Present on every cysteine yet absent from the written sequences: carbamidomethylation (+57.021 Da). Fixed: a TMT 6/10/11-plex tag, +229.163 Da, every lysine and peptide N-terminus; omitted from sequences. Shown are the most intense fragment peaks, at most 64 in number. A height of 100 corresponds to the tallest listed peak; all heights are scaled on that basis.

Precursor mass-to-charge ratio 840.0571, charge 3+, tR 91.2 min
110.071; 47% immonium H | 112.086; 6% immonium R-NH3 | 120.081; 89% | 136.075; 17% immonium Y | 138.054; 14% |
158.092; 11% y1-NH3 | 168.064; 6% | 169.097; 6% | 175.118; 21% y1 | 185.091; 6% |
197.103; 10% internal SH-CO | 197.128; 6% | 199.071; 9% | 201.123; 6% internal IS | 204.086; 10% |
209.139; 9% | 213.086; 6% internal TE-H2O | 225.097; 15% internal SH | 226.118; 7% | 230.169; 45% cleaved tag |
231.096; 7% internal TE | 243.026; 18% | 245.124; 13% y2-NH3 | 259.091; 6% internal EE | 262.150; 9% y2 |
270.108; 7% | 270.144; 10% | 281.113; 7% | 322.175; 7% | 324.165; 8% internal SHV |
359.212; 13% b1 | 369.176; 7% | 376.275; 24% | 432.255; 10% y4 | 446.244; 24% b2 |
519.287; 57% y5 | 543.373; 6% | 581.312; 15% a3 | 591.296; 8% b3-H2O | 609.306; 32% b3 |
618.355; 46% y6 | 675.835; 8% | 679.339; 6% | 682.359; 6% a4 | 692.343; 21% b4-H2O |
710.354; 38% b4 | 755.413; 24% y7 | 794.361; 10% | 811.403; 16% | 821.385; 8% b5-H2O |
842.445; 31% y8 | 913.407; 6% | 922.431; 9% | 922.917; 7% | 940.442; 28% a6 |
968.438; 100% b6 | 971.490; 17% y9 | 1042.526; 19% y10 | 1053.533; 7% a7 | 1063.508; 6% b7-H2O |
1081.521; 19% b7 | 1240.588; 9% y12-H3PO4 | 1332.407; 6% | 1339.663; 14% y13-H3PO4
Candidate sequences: {"ESYTEEIVS[Phospho]EAESHVSGISR": "99%"}
Modified residues: phosphorylation on S9
Monoisotopic mass: 2517.1475 Da
Error: +0.8 ppm
Share of listed intensity explained: 71%
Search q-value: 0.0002
Species: Homo sapiens
Residues whose order the peaks leave open: V8-E10, G17-I18

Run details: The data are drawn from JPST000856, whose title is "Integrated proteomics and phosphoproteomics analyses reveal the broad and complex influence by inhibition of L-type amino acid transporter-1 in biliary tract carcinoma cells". Sample organism: Homo sapiens. Conditions of this sample: strain: KKU-213; material: biliary tract cancer cells; extract: IMAC phosphopeptide enrichment. The protein sample was treated with trypsin for digestion. For these measurements the instrument was Q Exactive.